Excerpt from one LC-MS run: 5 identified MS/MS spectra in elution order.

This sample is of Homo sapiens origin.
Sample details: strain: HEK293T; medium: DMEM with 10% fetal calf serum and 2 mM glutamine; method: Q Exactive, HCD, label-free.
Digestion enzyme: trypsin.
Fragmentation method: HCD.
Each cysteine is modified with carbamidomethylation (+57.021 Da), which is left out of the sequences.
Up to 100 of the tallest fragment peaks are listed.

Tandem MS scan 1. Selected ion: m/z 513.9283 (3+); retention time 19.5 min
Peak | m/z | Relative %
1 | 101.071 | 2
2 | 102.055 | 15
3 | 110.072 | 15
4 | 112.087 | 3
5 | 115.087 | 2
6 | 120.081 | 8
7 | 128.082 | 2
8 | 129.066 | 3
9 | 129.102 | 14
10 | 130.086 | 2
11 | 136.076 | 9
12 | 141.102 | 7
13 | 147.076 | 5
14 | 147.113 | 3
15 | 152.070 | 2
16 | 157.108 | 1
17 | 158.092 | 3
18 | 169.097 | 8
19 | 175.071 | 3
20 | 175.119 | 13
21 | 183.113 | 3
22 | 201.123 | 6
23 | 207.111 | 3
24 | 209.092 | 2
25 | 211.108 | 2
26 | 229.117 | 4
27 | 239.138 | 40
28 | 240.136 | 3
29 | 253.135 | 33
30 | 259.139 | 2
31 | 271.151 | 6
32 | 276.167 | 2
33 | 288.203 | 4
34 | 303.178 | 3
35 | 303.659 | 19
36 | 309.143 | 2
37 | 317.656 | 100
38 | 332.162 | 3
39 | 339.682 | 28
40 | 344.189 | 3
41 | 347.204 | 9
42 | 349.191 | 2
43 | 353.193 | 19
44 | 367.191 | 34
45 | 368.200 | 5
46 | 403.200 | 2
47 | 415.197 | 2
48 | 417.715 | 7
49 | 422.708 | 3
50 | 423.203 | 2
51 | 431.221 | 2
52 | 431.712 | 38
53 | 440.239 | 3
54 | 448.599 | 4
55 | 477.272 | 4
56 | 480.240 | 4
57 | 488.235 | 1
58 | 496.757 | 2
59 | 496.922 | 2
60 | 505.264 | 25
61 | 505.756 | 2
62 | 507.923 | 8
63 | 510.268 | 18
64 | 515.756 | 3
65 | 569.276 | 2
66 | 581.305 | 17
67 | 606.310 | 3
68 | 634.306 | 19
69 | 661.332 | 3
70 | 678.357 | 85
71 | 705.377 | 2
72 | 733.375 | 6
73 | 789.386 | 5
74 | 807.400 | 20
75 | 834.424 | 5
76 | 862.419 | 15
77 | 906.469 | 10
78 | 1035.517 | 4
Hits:
* RNPHEVQ(deam)PAYATR	very strong
Modified residues: deamidation on Q7 | Precursor error: +2.6 ppm
Marked peaks: {"Imm-E": 102.055, "Imm-H": 110.072, "Imm-R-NH3": 112.087, "Imm-Y": 136.076, "internal PA-CO": 141.102, "y1-H2O": 157.108, "y1-NH3": 158.092, "internal PA": 169.097, "y1": 175.119, "internal EV-CO": 201.123, "internal EV-H2O": 211.108, "internal EV": 229.117, "b4 2+": 253.135, "y2-NH3": 259.139, "b2": 271.151, "y2": 276.167, "b5-NH3 2+": 309.143, "b5 2+": 317.656, "internal PAY": 332.162, "y6 2+": 339.682, "y3": 347.204, "b6 2+": 367.191, "b3": 368.200, "internal PAYA": 403.200, "b7-H2O 2+": 422.708, "b7-NH3 2+": 423.203, "b7 2+": 431.712, "a4": 477.272, "b8 2+": 480.240, "b4-NH3": 488.235, "b4": 505.264, "precursor-H2O 3+": 507.923, "y4": 510.268, "b9 2+": 515.756, "y5": 581.305, "a5": 606.310, "b5": 634.306, "y6-NH3": 661.332, "y6": 678.357, "a6": 705.377, "b6": 733.375, "y7-H2O": 789.386, "y7": 807.400, "a7": 834.424, "b7": 862.419, "y8": 906.469, "y9": 1035.517}

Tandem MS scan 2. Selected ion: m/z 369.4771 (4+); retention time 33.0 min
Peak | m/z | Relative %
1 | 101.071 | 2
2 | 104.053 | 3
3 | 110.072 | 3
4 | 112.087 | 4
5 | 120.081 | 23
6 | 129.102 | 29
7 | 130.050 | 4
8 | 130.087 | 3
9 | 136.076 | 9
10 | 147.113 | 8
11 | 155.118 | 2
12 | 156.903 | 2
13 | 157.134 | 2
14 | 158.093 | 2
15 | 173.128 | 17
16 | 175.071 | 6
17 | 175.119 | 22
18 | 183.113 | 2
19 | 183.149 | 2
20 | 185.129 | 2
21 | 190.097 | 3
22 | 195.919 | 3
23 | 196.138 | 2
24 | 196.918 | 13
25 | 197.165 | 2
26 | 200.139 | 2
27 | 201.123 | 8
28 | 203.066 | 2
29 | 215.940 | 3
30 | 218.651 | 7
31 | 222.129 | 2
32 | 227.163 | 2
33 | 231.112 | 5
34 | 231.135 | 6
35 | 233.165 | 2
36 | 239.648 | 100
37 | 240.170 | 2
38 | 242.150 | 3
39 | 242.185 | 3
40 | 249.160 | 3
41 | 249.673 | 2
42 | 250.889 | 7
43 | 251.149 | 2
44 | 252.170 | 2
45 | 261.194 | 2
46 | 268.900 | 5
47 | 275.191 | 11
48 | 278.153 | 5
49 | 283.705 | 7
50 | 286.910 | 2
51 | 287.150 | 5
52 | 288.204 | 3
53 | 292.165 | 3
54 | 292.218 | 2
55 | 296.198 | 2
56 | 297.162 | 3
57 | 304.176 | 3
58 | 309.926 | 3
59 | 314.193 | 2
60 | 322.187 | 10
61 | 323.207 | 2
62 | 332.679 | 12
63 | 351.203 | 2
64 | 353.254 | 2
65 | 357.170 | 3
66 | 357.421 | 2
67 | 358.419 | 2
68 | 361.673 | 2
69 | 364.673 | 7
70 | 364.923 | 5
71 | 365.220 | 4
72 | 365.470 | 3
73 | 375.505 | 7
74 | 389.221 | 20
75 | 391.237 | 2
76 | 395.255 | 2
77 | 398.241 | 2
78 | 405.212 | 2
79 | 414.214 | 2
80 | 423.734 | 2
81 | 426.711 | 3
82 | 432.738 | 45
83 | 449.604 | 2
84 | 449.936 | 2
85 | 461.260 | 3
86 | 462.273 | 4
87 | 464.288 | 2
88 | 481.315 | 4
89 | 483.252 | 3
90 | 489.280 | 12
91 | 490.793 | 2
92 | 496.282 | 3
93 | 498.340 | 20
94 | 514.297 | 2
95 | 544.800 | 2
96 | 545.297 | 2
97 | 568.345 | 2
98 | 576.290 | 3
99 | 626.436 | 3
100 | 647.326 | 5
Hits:
* KKLQLSLADFRR	very strong
Modified residues: none | Precursor error: +0.9 ppm
Marked peaks: {"Imm-Q": 101.071, "Imm-R-NH3": 112.087, "Imm-F": 120.081, "b2 2+": 129.102, "internal LA-CO": 157.134, "y1-NH3": 158.093, "internal LS-CO": 173.128, "y1": 175.119, "internal LS-H2O": 183.113, "internal LA": 185.129, "internal LS": 201.123, "y3-NH3 2+": 231.135, "y3 2+": 239.648, "b2-NH3": 240.170, "internal LQ": 242.150, "internal KL": 242.185, "b4 2+": 249.673, "y4 2+": 297.162, "internal FR": 304.176, "y2-NH3": 314.193, "y5 2+": 332.679, "b3-NH3": 353.254, "precursor-NH3 4+": 365.220, "precursor-NH3 4+ isotope": 365.470, "y6 2+": 389.221, "y7-H2O 2+": 423.734, "y7 2+": 432.738, "y11 3+": 449.604, "y11 3+ isotope": 449.936, "y3-NH3": 461.260, "b4-NH3": 481.315, "y8 2+": 489.280, "b9-NH3 2+": 490.793, "b4": 498.340, "y9-NH3 2+": 544.800, "y9-NH3 2+ isotope": 545.297, "y4-NH3": 576.290, "y5-NH3": 647.326}

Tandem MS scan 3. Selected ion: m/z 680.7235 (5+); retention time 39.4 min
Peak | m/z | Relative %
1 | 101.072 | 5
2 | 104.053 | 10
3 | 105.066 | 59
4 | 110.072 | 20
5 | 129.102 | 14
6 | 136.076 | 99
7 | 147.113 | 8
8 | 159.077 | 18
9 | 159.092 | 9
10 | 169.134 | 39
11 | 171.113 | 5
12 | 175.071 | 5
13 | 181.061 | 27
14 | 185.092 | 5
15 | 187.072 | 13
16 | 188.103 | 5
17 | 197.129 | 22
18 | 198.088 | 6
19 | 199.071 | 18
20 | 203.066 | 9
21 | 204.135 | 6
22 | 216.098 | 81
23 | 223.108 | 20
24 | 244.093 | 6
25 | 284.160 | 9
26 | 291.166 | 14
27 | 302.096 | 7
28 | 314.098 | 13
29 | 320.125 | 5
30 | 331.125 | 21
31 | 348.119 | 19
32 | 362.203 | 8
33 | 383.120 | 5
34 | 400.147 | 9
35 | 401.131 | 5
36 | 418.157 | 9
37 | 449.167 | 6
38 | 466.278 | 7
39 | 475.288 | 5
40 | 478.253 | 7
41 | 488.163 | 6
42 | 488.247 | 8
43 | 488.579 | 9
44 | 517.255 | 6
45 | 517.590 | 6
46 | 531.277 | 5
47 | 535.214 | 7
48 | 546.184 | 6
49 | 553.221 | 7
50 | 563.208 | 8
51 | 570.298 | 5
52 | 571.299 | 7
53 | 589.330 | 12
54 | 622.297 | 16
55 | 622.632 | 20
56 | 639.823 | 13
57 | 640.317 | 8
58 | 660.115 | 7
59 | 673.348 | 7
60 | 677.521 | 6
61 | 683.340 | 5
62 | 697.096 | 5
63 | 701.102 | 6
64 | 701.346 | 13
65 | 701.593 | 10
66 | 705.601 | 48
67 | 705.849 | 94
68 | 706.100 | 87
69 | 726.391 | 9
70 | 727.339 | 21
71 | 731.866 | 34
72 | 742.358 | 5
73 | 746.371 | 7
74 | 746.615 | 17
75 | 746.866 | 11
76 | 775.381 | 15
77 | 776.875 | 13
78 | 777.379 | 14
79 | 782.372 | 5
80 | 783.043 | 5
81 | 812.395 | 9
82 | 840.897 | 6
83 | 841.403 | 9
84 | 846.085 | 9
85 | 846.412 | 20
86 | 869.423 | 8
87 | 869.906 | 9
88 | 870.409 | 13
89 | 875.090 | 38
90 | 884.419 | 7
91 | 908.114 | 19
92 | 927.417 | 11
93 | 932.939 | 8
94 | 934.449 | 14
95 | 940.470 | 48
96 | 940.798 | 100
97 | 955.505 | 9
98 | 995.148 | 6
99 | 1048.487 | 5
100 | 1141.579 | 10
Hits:
* SQDSYPVSPRPFSSPSMSPSHGMNIHNLASGK	very strong
Modified residues: none | Precursor error: +1.1 ppm
Marked peaks: {"Imm-Q": 101.072, "Imm-M": 104.053, "Imm-H": 110.072, "y1-H2O": 129.102, "Imm-Y": 136.076, "y1": 147.113, "a2": 188.103, "b2-H2O": 198.088, "b2-NH3": 199.071, "y2": 204.135, "b2": 216.098, "internal PVS": 284.160, "y3": 291.166, "b3-NH3": 314.098, "b3": 331.125, "y4": 362.203, "b4-H2O": 400.147, "b4-NH3": 401.131, "b4": 418.157, "y5": 475.288, "y14 3+": 488.247, "y14 3+ isotope": 488.579, "y15 3+": 517.255, "y15 3+ isotope": 517.590, "b5-H2O": 563.208, "y11 2+": 571.299, "y6": 589.330, "y18 3+": 622.297, "y18 3+ isotope": 622.632, "y12 2+": 639.823, "y13 2+": 683.340, "y7": 726.391, "y14 2+": 731.866, "y15 2+": 775.381, "y16 2+": 840.897, "y16 2+ isotope": 841.403, "y24 3+": 846.085, "y24 3+ isotope": 846.412, "y25 3+": 875.090, "y17 2+": 884.419, "y26 3+": 908.114, "y18 2+": 932.939, "y27 3+": 940.470, "y27 3+ isotope": 940.798, "y11": 1141.579}

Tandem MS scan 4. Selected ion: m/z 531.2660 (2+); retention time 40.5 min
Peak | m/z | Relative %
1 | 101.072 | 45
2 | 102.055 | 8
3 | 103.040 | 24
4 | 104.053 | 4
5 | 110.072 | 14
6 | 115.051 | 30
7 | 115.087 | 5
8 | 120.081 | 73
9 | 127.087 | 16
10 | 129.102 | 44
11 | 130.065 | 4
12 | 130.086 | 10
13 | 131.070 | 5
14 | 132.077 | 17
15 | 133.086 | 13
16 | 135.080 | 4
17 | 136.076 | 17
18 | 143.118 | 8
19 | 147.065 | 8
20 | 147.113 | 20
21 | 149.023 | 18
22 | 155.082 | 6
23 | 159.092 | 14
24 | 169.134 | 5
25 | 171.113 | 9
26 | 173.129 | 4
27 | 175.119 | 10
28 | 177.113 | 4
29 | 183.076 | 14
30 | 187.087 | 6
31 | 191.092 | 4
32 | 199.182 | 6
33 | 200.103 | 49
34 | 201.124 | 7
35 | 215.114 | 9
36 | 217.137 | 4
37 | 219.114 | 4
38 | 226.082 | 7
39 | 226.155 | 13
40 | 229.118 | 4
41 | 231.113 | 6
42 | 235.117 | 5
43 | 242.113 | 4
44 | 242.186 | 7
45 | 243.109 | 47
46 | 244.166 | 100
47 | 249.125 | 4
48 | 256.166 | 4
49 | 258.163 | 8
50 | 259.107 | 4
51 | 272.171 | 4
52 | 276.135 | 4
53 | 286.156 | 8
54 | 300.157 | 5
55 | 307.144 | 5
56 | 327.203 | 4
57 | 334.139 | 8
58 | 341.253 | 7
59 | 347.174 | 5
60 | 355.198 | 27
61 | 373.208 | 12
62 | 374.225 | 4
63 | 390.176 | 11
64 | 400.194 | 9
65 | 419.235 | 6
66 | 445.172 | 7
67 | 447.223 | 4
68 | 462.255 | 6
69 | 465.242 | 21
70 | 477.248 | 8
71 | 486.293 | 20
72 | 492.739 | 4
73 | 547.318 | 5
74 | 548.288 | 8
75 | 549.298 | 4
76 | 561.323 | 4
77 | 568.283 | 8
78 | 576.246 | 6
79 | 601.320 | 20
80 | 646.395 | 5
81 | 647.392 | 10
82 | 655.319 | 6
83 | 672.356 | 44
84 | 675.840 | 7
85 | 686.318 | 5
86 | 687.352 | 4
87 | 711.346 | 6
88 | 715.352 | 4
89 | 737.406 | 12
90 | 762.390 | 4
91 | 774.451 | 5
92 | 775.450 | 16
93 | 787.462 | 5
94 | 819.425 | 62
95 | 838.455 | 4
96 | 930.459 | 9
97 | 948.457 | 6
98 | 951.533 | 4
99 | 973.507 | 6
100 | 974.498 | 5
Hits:
* (carb)-AQFADIEPK	very strong
Modified residues: carbamylation on the N-terminus | Precursor error: -1.4 ppm
Marked peaks: {"Imm-Q": 101.072, "Imm-E": 102.055, "b1": 115.051, "Imm-F": 120.081, "y1-H2O": 129.102, "y1-NH3": 130.086, "y1": 147.113, "internal DI-CO": 201.124, "a2": 215.114, "internal FA": 219.114, "b2-NH3": 226.082, "y2-H2O": 226.155, "internal DI": 229.118, "b2": 243.109, "y2": 244.166, "internal QF": 276.135, "internal ADI": 300.157, "internal FAD": 334.139, "internal QFA": 347.174, "y3-H2O": 355.198, "y3": 373.208, "b3": 390.176, "internal FADI": 447.223, "y8-H2O 2+": 465.242, "y4": 486.293, "b5": 576.246, "y5": 601.320, "y6": 672.356, "y7": 819.425, "y8-NH3": 930.459}

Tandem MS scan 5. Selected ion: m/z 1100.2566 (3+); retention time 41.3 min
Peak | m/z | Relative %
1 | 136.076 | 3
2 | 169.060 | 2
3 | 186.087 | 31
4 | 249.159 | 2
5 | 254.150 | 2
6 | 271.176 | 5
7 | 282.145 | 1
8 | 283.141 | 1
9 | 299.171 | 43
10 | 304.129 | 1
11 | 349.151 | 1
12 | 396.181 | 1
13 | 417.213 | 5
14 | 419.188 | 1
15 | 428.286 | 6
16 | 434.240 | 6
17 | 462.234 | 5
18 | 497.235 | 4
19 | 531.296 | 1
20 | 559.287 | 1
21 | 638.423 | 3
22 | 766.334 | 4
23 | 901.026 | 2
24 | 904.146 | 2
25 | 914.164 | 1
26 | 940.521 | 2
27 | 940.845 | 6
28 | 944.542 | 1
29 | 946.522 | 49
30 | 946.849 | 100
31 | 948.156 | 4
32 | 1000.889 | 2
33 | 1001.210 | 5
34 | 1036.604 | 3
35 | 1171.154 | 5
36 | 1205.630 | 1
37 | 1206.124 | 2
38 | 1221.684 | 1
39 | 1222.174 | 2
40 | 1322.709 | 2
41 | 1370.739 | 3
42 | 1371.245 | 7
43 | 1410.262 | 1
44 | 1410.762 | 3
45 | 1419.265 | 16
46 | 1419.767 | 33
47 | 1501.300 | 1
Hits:
* ANLYPPSNTPGDALSPGGGLRPNGQTKPLPALK	strong
Modified residues: none | Precursor error: +0.3 ppm
Marked peaks: {"Imm-Y": 136.076, "b2-NH3": 169.060, "b2": 186.087, "a3": 271.176, "b3-NH3": 282.145, "b3": 299.171, "y4": 428.286, "a4": 434.240, "b4": 462.234, "internal PPSNT": 497.235, "a5": 531.296, "b5": 559.287, "y6": 638.423, "y18 2+": 901.026, "y19 2+": 944.542, "y21 2+": 1036.604, "y24 2+": 1171.154, "y25 2+": 1221.684, "y28 2+": 1370.739, "y28 2+ isotope": 1371.245, "y29-H2O 2+": 1410.262, "y29-NH3 2+": 1410.762, "y29 2+": 1419.265, "y29 2+ isotope": 1419.767}